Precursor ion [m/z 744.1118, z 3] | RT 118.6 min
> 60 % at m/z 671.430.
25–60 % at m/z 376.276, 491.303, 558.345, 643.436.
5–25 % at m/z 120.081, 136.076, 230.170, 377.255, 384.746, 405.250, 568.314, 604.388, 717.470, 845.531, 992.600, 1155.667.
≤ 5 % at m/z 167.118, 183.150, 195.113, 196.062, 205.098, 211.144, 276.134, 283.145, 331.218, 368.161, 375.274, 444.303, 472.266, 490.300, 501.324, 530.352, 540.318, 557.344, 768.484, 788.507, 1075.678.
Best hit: (tmt)-TLGGIPPPIYFGALIDK(tmt) - 99%
Elemental formula: C102[13C]8H174N20[15N]2O26
Monoisotopic mass: 2229.3179 Da
Bond coverage: 14 of 16
Precursor neutral mass: 2229.314 Da
Order not shown by the fragments: P7-I9
Peak assignments:
120.081 F immonium
136.076 Y immonium
167.118 int. PP-CO
183.150 int. IP-CO
195.113 int. PP
205.098 int. FG
211.144 int. IP
230.170 tag ion
276.134 int. FGA
331.218 b1
368.161 int. YFG
376.276 y1
405.250 int. IPPP
444.303 b2
491.303 y2
501.324 b3
530.352 a4
558.345 b4
568.314 int. PPPIY
604.388 y3
643.436 a5
671.430 b5
717.470 y4
768.484 b6
788.507 y5
845.531 y6
992.600 y7
1075.678 b9
1155.667 y8

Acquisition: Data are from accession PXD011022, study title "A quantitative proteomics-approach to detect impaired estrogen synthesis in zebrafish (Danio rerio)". Organism of origin: Danio rerio. Recorded for this sample: material: liver; time: 21 days exposure. Protein cleavage by trypsin. Acquisition instrument: Q Exactive.